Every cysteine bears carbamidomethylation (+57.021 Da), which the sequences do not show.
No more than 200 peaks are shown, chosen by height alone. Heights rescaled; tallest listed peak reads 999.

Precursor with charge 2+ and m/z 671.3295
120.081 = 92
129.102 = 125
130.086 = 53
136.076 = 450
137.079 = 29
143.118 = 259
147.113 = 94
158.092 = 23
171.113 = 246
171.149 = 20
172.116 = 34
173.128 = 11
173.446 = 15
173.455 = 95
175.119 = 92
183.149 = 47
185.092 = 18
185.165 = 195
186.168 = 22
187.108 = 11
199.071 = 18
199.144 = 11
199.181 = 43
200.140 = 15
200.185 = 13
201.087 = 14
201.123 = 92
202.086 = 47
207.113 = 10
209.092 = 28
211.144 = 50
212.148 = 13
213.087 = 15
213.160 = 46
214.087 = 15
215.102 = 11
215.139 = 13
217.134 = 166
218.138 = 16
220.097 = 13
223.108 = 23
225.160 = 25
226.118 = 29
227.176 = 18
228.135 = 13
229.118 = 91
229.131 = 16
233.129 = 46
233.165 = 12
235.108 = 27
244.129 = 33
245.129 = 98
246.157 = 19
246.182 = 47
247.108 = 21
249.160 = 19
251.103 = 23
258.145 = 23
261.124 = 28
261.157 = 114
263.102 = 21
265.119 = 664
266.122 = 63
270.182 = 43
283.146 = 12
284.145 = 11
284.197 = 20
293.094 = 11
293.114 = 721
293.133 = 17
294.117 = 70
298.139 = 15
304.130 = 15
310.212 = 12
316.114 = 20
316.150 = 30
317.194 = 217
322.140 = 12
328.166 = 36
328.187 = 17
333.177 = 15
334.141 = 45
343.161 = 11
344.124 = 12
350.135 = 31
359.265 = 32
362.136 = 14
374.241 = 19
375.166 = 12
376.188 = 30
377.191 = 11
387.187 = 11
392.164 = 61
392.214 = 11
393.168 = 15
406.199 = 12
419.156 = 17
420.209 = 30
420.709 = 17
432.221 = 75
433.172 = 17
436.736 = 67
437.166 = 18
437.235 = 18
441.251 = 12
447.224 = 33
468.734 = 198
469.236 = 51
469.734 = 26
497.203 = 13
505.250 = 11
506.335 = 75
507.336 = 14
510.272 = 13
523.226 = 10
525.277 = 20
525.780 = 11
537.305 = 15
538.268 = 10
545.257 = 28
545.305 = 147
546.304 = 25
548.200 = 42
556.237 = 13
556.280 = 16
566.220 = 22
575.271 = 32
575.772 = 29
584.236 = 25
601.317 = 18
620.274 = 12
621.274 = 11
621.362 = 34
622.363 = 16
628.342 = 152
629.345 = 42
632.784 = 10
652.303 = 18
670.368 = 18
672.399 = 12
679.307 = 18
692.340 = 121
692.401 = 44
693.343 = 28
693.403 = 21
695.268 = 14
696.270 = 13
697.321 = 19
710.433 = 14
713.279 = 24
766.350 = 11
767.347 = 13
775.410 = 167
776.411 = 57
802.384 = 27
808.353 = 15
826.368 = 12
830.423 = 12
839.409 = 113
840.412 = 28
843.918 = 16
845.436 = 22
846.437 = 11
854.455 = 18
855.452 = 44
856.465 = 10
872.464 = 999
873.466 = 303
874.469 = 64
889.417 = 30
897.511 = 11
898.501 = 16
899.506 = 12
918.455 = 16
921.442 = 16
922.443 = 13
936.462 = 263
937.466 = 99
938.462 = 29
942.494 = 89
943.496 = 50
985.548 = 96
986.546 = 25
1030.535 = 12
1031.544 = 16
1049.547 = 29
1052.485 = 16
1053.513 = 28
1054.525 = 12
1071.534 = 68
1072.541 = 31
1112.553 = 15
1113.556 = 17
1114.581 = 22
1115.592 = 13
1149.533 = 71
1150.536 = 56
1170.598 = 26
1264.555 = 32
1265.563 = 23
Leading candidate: YEIPFM[+15.9949]LDAAR [confident, 99%]
Modifications: oxidation on M6 | Molecular formula: C61H92N14O18S | Mass error: +0.7 ppm | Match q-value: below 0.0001 | From protein: Beta-eliminating lyase (tnaA, D5RF17) | Location: 270-280 | Species: Fusobacterium nucleatum | Measured neutral mass: 1340.644 Da
Matched peaks: 120.081 [immonium F], 136.076 [immonium Y], 137.079 [immonium Y 13C], 158.092 [y1-NH3+], 175.119 [y1+], 229.131 [y2-NH3+], 246.157 [y2+], 265.119 [a2+], 266.122 [a2+ 13C], 293.114 [b2+], 294.117 [b2+ 13C], 317.194 [y3+], 392.164 [PFM[+15.9949] internal], 393.168 [PFM[+15.9949] internal 13C], 406.199 [b3+], 420.209 [y7++], 420.709 [y7++ 13C], 432.221 [y4+], 436.736 [y8-CH4SO++], 437.235 [y8-CH4SO++ 13C], 468.734 [y8++], 469.236 [y8++ 13C], 469.734 [y8++ 13C2], 505.250 [IPFM[+15.9949] internal], 523.226 [FM[+15.9949]LD internal], 525.277 [y9++], 525.780 [y9++ 13C], 545.305 [y5+], 546.304 [y5+ 13C], 620.274 [PFM[+15.9949]LD internal], 628.342 [y6-CH4SO+], 629.345 [y6-CH4SO+ 13C], 692.340 [y6+], 693.343 [y6+ 13C], 775.410 [y7-CH4SO+], 776.411 [y7-CH4SO+ 13C], 839.409 [y7+], 840.412 [y7+ 13C], 846.437 [b7-CH4SO+], 872.464 [y8-CH4SO+], 873.466 [y8-CH4SO+ 13C], 874.469 [y8-CH4SO+ 13C2], 918.455 [y8-H2O+], 936.462 [y8+], 937.466 [y8+ 13C], 938.462 [y8+ 13C2], 985.548 [y9-CH4SO+], 986.546 [y9-CH4SO+ 13C], 1031.544 [y9-H2O+], 1049.547 [y9+], 1149.533 [b10-H2O+], 1150.536 [b10-H2O+ 13C]
Looks chimeric with: AVVESYADFLVK (2+, m/z 670.86): 147.113 [y1+], 171.113 [b2+], 246.182 [y2+], 270.182 [b3+], 359.265 [y3+], 506.335 [y4+], 621.362 [y5+], 692.401 [y6+], 942.494 [y8+], 1071.534 [y9+], 1170.598 [y10+]

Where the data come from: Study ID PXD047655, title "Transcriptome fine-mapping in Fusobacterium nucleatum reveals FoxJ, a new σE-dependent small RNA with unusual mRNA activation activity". Sample species: Fusobacterium nucleatum subsp. nucleatum ATCC 23726. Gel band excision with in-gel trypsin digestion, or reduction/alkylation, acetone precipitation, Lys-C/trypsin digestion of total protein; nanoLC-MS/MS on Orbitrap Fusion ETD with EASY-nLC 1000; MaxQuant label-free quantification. The peptides result from digestion with trypsin. Acquisition: HCD on Orbitrap Fusion.